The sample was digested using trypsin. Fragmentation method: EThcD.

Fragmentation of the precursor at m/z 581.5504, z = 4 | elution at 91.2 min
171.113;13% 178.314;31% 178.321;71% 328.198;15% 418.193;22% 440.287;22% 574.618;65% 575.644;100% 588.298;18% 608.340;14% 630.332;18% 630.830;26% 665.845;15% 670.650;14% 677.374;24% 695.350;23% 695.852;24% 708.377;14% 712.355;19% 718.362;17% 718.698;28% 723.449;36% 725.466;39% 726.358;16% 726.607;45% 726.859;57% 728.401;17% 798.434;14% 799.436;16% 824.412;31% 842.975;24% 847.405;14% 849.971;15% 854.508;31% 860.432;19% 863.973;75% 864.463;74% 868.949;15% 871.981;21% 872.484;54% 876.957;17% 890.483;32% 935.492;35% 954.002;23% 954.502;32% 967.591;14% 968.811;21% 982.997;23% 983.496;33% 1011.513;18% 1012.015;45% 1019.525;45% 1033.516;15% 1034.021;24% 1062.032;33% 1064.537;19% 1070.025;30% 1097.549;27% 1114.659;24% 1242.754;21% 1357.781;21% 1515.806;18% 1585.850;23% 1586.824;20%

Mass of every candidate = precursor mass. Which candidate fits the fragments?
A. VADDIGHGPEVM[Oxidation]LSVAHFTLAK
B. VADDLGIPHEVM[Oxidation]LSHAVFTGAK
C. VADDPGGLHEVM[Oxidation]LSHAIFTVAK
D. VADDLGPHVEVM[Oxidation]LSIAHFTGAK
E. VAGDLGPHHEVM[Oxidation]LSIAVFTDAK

B, peptide VADDLGIPHEVM[Oxidation]LSHAVFTGAK. Match counts for b, y, c and z ions: 12 for A, 21 for B, 10 for C, 14 for D and 10 for E.

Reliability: 99%
Marked peaks:
y19(2+): 1019.525
c9: 935.492
c18(2+) M+1: 983.496
c20(2+): 1062.032
z18(2+) M+1: 954.502
c15(2+): 824.412
y20(3+) M+1: 718.698
c21(2+): 1097.549
z12(2+): 630.830
z13(2+) M+1: 695.852
z7: 677.374
c19(2+) M+1: 1034.021
c18(2+): 982.997
z18(2+): 954.002
z13(2+): 695.350
c4: 418.193
c10: 1064.537
z19(2+): 1011.513
c6: 588.298
y12-17(2+): 630.332
y20(3+): 718.362
y16(2+): 876.957
b21(3+): 726.358
c19(2+): 1033.516
z16(2+): 868.949
c8: 798.434
b2: 171.113